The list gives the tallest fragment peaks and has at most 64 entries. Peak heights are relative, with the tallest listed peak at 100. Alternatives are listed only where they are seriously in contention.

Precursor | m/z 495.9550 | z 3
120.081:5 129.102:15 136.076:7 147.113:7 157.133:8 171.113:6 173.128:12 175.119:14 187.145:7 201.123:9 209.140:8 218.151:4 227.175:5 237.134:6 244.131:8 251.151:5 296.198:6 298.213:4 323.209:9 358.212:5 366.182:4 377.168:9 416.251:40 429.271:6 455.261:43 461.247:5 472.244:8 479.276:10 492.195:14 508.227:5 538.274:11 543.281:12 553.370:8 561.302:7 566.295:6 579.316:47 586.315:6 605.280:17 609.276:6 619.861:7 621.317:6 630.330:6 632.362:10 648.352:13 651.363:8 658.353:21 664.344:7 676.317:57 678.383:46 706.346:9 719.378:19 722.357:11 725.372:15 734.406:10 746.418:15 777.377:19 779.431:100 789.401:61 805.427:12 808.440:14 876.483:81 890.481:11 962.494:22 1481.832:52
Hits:
1. LIALINQHQPPKN	0.90
Precursor error: -2.1 ppm
Cleavages seen: 5 of 12
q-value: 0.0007
Protein: Thioredoxin domain-containing protein (CHLRE_05g243050v5, A0A2K3DSC9)
Position in protein: 168-180
Observed mass: 1484.843 Da
Peak identities: 678.383 y(12)-NH3++, 455.261 y(4), 962.494 y(8), 244.131 y(2)-NH3, 586.315 y(10)-NH3++, 566.295 y(5)-NH3, 358.212 y(3), 227.175 b(2), 298.213 b(3)

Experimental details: Sample species: Chlamydomonas reinhardtii. Sample conditions: material: cells, membrane-enriched pellet; treatment: UV-B; time: 16 h; medium: High Salt Medium. The protease used was trypsin. Spectra from Q Exactive HF.